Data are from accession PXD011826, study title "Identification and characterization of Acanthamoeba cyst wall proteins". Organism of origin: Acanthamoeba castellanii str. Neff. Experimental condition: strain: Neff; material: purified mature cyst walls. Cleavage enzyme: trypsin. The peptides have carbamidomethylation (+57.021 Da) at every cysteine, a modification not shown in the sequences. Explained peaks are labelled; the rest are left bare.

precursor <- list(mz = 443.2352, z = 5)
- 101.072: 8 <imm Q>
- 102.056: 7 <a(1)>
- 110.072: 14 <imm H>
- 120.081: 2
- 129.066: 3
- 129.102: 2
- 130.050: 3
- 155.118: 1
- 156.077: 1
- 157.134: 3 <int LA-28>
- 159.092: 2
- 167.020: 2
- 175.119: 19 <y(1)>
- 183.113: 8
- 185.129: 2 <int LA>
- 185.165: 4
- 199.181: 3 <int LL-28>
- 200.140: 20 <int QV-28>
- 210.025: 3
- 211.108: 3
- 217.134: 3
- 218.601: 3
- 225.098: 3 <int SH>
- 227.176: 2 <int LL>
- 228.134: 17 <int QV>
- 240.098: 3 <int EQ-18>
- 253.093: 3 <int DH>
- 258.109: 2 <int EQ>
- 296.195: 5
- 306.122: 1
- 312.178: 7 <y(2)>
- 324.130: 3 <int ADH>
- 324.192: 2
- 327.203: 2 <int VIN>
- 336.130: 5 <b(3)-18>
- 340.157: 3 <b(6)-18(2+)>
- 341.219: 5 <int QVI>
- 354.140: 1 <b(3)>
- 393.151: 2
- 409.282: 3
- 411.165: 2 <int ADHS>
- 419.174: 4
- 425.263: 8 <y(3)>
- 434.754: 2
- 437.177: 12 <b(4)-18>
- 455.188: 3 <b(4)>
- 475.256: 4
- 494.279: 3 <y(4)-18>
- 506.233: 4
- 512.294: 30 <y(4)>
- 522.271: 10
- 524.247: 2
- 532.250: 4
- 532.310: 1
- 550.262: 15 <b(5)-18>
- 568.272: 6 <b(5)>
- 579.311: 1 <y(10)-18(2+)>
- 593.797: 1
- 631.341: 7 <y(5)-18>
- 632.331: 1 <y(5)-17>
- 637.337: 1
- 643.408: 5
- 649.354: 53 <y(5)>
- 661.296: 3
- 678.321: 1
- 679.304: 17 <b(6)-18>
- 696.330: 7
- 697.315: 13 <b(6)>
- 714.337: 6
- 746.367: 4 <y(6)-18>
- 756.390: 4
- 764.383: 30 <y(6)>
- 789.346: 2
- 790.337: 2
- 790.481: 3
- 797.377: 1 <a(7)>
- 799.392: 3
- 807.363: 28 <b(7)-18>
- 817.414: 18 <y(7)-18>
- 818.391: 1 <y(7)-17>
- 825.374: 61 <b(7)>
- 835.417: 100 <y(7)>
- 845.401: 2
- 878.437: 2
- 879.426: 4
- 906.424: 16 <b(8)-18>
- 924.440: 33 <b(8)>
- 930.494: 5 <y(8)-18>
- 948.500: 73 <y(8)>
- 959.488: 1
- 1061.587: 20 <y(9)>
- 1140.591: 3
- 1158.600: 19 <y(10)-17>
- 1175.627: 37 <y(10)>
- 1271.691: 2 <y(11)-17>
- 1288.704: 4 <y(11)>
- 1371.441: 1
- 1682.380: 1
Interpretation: ESHTLEQVINLLADHSIHR (almost certain)
Modified residues: none; Error: -0.0 ppm; Matched intensity: 85%; Backbone bonds with an ion: 16 of 18; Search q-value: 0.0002; Precursor neutral mass: 2211.140 Da